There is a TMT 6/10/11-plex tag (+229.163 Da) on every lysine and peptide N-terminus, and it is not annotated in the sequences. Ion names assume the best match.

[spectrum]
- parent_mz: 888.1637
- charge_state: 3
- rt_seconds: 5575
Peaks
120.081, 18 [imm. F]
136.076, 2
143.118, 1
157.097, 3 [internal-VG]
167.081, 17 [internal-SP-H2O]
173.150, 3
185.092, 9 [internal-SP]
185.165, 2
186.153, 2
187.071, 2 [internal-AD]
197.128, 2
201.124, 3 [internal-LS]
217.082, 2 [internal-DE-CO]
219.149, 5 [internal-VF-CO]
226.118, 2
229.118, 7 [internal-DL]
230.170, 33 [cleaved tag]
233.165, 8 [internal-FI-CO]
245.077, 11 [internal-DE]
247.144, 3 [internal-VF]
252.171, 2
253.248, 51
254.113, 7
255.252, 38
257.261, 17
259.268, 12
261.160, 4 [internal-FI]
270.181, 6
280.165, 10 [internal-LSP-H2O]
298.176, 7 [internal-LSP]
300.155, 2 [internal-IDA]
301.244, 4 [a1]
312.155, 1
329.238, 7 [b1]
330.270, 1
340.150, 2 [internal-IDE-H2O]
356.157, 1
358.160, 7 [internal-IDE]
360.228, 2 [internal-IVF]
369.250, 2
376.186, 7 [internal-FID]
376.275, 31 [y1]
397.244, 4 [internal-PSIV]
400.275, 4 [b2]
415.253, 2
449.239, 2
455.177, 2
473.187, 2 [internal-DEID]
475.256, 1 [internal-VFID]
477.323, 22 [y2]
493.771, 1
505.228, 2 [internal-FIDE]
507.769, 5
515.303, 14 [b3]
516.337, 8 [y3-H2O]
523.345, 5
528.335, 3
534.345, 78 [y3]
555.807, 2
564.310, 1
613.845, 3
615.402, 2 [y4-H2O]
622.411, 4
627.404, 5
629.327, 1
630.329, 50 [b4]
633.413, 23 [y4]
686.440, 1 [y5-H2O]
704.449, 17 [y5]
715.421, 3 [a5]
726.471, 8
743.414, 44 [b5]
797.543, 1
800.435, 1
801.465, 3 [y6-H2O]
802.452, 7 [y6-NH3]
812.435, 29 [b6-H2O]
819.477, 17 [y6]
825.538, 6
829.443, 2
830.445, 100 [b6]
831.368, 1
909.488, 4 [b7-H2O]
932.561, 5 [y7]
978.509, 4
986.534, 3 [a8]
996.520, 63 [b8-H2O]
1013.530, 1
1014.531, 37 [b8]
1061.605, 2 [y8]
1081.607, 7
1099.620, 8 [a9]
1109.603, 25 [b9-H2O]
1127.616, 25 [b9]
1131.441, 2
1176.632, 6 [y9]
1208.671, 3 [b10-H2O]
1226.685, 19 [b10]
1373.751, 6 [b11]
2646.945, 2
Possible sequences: {"VADDLSPSIVFIDEIDAVGTK": "good, 90%"}
Modifications: only the fixed ones
Formula: C114[13C]8H198N24[15N]2O39
Monoisotopic mass: 2661.4519 Da
Precursor mass error: +6.5 ppm
Share of listed intensity explained: 79%
Cleavages seen: 19 of 20
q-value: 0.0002
Observed mass: 2661.469 Da

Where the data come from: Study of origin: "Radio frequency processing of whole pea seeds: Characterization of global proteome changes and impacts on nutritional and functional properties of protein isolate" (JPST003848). The origin of the sample is Lathyrus oleraceus subsp. oleraceus. The sample: material: seed protein isolate. Enzyme used for proteolysis: trypsin. Spectra were acquired on Q Exactive.